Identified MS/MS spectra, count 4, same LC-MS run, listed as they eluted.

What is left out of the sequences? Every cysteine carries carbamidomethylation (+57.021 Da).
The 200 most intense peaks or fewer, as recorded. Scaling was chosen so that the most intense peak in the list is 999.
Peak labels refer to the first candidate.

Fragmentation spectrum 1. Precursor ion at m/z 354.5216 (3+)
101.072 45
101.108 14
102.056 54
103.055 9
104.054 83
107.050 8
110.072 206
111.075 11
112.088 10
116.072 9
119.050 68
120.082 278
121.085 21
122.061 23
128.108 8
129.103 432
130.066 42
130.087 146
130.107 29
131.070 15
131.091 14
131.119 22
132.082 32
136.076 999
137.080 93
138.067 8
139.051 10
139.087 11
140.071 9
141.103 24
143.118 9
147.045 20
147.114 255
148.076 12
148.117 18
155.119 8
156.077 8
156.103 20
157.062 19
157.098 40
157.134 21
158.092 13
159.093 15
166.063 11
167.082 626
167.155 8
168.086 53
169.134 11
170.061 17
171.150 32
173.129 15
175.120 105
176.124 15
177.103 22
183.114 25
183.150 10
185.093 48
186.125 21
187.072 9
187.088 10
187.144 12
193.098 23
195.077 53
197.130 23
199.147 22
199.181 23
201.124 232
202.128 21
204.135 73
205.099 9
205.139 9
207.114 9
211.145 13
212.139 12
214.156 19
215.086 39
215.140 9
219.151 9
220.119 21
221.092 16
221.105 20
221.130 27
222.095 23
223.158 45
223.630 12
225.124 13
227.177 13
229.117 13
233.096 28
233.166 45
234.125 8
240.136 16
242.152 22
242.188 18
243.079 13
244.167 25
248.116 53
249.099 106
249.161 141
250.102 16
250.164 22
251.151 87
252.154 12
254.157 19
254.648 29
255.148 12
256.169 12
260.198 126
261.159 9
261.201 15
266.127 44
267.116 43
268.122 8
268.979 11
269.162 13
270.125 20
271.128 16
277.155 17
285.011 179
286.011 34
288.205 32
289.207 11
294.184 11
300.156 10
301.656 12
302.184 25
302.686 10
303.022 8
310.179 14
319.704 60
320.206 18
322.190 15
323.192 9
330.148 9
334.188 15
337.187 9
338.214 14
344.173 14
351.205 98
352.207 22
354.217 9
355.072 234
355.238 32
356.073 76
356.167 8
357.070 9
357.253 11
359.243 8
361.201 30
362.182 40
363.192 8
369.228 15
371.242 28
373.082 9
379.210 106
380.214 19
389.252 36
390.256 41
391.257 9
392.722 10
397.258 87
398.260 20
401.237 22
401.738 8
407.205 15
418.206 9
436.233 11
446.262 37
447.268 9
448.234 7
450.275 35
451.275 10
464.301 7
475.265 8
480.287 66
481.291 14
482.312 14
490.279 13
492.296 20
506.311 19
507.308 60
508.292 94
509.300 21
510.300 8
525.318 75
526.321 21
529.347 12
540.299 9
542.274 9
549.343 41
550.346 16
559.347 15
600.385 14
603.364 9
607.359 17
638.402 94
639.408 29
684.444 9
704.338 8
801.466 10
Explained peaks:
immonium Q: 101.072
immonium K: 101.108
a1+: 102.056
immonium M: 104.054
immonium H: 110.072
immonium H iso1: 111.075
y1-H2O+: 129.103
y1-NH3+: 130.087
y1-H2O+ iso1: 130.107
y1-NH3+ iso1: 131.091
immonium Y: 136.076
immonium Y iso1: 137.080
y1+: 147.114
y1+ iso1: 148.117
a2+: 233.096
y2-H2O+: 242.188
b2-H2O+: 243.079
y4-NH3++: 254.648
y4-NH3++ iso1: 255.148
y2+: 260.198
y2+ iso1: 261.201
y5++: 319.704
y5++ iso1: 320.206
internal LQH: 379.210
internal LQH iso1: 380.214
y6-NH3++: 392.722
y3+: 397.258
y3+ iso1: 398.260
y6++: 401.237
y6++ iso1: 401.738
internal LQHL: 492.296
y4-H2O+: 507.308
y4-NH3+: 508.292
y4-NH3+ iso1: 509.300
y4-NH3+ iso2: 510.300
y4+: 525.318
y4+ iso1: 526.321
internal YLQH: 542.274
y5+: 638.402
y5+ iso1: 639.408
y6+: 801.466
Proposed peptide: EMYLQHLK
Probability: 0.99
Modifications: none
Monoisotopic mass: 1060.5376 Da
Protein's organism: Candida albicans

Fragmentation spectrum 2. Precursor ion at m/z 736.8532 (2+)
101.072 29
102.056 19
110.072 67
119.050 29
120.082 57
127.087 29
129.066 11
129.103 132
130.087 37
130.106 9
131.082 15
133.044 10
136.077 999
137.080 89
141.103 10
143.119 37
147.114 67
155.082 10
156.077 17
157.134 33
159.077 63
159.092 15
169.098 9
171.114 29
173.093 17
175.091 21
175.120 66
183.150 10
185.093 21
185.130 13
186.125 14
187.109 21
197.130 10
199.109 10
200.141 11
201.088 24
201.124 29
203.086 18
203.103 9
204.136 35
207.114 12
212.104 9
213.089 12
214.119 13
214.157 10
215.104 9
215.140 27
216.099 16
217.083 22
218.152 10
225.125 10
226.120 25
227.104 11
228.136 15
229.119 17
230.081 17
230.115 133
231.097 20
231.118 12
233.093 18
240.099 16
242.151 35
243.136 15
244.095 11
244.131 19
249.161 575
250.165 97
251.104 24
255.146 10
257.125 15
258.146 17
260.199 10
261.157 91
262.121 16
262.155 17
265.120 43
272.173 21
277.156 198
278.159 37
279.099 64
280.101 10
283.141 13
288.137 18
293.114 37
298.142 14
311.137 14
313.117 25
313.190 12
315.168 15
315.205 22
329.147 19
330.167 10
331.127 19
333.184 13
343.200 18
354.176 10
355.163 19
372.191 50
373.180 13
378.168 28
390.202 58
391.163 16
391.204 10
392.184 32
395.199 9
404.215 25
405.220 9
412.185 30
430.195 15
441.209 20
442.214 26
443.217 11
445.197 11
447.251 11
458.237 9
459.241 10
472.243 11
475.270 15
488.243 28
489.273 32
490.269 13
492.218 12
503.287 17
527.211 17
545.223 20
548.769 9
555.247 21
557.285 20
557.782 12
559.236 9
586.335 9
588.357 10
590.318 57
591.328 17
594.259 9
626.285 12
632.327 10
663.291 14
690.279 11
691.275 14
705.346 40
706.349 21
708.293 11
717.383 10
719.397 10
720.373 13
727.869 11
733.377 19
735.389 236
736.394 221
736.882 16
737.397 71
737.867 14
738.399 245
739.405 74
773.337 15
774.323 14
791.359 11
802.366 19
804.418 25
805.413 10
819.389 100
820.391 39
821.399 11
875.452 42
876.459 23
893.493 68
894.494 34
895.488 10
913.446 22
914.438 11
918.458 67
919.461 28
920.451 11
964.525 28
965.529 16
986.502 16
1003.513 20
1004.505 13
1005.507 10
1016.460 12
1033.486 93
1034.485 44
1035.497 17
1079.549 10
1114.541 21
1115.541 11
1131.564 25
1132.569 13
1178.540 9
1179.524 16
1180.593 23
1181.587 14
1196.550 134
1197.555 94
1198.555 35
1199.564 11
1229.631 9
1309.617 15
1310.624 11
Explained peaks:
immonium E: 102.056
y1-H2O+: 129.103
y1-NH3+: 130.087
y1-H2O+ iso1: 130.106
immonium Y: 136.077
immonium Y iso1: 137.080
y1+: 147.114
internal VN-CO: 186.125
internal DV-CO: 187.109
internal TV: 201.124
internal VN: 214.119
internal DV: 215.104
internal EN-CO: 216.099
internal DT: 217.083
internal VE: 229.119
internal ND: 230.081
internal EN: 244.095
y2-NH3+: 244.131
a2+: 249.161
a2+ iso1: 250.165
internal YD-CO: 251.104
y2+: 261.157
b2+: 277.156
b2+ iso1: 278.159
internal YD: 279.099
internal YD iso1: 280.101
internal NDT-H2O: 313.117
internal DVN: 329.147
internal TVE: 330.167
internal NDT: 331.127
y3-H2O+: 372.191
internal YDV: 378.168
y3+: 390.202
y3+ iso1: 391.204
internal LYD: 392.184
internal VNDT: 430.195
internal DTVE: 445.197
y4-NH3+: 472.243
y4+: 489.273
b4+: 555.247
y5+: 590.318
y6+: 705.346
y6+ iso1: 706.349
y7-NH3+: 802.366
y7+: 819.389
y7+ iso1: 820.391
y7+ iso2: 821.399
y8+: 918.458
y8+ iso1: 919.461
y9-NH3+: 1016.460
y9+: 1033.486
y9+ iso1: 1034.485
y10-H2O+: 1178.540
y10-NH3+: 1179.524
y10+: 1196.550
y10+ iso1: 1197.555
y10+ iso2: 1198.555
y10+ iso3: 1199.564
Proposed peptide: YLYDVNDTVENK
Probability: 0.99
Modifications: none
Monoisotopic mass: 1471.6831 Da
Protein's organism: Candida albicans

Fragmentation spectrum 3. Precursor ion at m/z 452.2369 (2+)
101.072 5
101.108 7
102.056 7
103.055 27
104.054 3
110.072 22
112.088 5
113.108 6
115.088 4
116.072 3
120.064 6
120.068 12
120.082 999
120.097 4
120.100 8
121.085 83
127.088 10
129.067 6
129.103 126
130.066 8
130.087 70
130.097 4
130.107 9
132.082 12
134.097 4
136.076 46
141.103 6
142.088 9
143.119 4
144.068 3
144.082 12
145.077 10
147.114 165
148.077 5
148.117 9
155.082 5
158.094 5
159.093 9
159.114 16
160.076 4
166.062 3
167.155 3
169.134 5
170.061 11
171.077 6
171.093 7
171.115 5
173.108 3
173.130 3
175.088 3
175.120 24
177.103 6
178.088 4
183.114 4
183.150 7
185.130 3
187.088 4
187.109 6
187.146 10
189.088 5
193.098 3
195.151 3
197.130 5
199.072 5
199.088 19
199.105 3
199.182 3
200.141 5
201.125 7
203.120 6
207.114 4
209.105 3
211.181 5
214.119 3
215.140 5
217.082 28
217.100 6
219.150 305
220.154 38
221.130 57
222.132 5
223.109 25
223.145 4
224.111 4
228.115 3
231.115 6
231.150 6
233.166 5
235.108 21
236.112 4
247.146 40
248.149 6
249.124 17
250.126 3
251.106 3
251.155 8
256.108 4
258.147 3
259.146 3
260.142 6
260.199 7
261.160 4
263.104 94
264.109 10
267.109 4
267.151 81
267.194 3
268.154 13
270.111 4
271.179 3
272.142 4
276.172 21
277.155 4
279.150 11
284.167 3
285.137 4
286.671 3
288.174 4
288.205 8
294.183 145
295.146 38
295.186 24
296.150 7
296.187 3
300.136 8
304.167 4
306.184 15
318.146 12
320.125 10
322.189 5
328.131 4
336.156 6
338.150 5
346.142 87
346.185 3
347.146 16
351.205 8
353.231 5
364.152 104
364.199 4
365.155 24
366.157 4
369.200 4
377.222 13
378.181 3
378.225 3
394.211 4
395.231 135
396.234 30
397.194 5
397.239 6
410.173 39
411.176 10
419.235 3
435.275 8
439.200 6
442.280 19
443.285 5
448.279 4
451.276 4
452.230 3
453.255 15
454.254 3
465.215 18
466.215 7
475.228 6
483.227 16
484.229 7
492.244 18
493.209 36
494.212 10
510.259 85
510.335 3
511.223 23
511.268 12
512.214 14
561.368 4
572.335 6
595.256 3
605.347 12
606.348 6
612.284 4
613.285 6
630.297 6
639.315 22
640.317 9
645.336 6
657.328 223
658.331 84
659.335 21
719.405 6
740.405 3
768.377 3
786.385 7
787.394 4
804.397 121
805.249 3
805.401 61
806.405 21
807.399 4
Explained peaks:
immonium K: 101.108
immonium F: 120.082
immonium F iso1: 121.085
y1-H2O+: 129.103
y1-NH3+: 130.087
y1+: 147.114
y1+ iso1: 148.117
internal DT-CO: 189.088
internal DT-H2O: 199.072
internal DT: 217.082
a2+: 219.150
a2+ iso1: 220.154
internal TF-CO: 221.130
internal TF-CO iso1: 222.132
internal TF-H2O: 231.115
internal FD-CO: 235.108
internal FD-CO iso1: 236.112
b2+: 247.146
b2+ iso1: 248.149
internal TF: 249.124
internal TF iso1: 250.126
internal FD: 263.104
internal FD iso1: 264.109
internal FF-CO: 267.151
internal FF-CO iso1: 268.154
y2-H2O+: 276.172
y2-NH3+: 277.155
y2+: 294.183
internal FF: 295.146
y2+ iso1: 295.186
internal FF iso1: 296.150
y2+ iso2: 296.187
internal FDT-H2O: 346.142
internal FDT-H2O iso1: 347.146
internal FDT: 364.152
internal FDT iso1: 365.155
internal FDT iso2: 366.157
y3-H2O+: 377.222
y3-H2O+ iso1: 378.225
b3+: 394.211
y3+: 395.231
y3+ iso1: 396.234
y3+ iso2: 397.239
internal FFD: 410.173
internal FFD iso1: 411.176
y4-H2O+: 492.244
y4+: 510.259
internal FFDT: 511.223
y5-H2O+: 639.315
y5-H2O+ iso1: 640.317
y5+: 657.328
y5+ iso1: 658.331
y5+ iso2: 659.335
y6-H2O+: 786.385
y6-H2O+ iso1: 787.394
y6+: 804.397
y6+ iso1: 805.401
y6+ iso2: 806.405
Proposed peptide: VFFDTFK
Probability: 0.99
Modifications: none
Monoisotopic mass: 902.4538 Da
Protein's organism: Candida albicans

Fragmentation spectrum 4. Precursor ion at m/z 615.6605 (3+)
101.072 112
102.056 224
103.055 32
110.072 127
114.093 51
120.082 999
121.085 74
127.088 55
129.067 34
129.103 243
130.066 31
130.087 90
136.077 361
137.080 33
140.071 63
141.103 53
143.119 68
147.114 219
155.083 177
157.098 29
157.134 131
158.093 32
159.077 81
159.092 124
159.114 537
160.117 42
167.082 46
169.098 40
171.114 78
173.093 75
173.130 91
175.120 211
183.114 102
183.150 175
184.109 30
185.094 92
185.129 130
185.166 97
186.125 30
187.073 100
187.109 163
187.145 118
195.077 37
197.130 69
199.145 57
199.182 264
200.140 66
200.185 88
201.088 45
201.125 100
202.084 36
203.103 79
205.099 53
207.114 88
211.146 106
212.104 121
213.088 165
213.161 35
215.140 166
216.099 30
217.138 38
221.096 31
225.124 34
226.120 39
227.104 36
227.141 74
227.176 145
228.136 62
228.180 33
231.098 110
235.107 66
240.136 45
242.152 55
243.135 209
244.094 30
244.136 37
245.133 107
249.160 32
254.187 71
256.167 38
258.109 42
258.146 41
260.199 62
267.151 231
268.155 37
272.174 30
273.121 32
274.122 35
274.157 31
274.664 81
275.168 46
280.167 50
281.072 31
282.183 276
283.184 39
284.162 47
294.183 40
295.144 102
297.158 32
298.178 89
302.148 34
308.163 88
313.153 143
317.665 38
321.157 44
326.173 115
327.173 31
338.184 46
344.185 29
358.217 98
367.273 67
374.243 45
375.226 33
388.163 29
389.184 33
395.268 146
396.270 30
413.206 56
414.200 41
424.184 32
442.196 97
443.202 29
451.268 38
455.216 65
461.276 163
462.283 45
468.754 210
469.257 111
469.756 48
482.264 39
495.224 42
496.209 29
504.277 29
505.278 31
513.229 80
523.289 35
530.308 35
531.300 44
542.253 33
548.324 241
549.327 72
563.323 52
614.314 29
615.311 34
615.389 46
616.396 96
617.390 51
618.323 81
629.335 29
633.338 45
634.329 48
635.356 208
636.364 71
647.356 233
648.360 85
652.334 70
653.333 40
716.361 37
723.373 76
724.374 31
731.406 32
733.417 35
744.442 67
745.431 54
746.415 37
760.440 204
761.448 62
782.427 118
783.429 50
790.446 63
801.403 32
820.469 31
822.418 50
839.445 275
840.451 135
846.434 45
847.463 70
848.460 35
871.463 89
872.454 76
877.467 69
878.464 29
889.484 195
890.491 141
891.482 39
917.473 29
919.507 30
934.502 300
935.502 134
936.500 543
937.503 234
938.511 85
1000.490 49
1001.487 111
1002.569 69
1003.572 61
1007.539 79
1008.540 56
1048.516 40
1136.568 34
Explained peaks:
immonium E: 102.056
immonium F: 120.082
immonium F iso1: 121.085
immonium Y: 136.077
immonium Y iso1: 137.080
y1-NH3+: 158.093
a2+: 159.114
a2+ iso1: 160.117
b2-H2O+: 169.098
y1+: 175.120
b2+: 187.109
internal APG: 226.120
a3+: 256.167
y4++: 274.664
y4++ iso1: 275.168
internal SPI-H2O: 280.167
b3+: 284.162
internal PNT-H2O: 295.144
internal SPI: 298.178
internal PNT: 313.153
y2-NH3+: 321.157
y2+: 338.184
internal PGFS: 389.184
internal PNTE: 442.196
internal PNTE iso1: 443.202
y3+: 451.268
y8++: 468.754
y8++ iso1: 469.257
y8++ iso2: 469.756
y9++: 504.277
internal PLPNT: 523.289
y4-H2O+: 530.308
y4-NH3+: 531.300
y4+: 548.324
y4+ iso1: 549.327
y5-NH3+: 618.323
y5+: 635.356
y5+ iso1: 636.364
internal PLPNTE: 652.334
internal PLPNTE iso1: 653.333
y13-NH3++: 716.361
y6+: 782.427
y6+ iso1: 783.429
y7-NH3+: 822.418
y7+: 839.445
y7+ iso1: 840.451
y8+: 936.500
y8+ iso1: 937.503
y8+ iso2: 938.511
y9+: 1007.539
y9+ iso1: 1008.540
Proposed peptide: SVPLPNTEAPGFSPIYR
Probability: 0.99
Modifications: none
Monoisotopic mass: 1843.9468 Da
Protein's organism: Candida albicans

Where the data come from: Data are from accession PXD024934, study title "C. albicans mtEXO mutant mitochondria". Species sampled: Candida albicans. Sample details: material: isolated mitochondria; extract: FASP trypsin digest. The peptides result from digestion with trypsin. Fragmentation by HCD; spectra measured on LTQ Orbitrap Elite.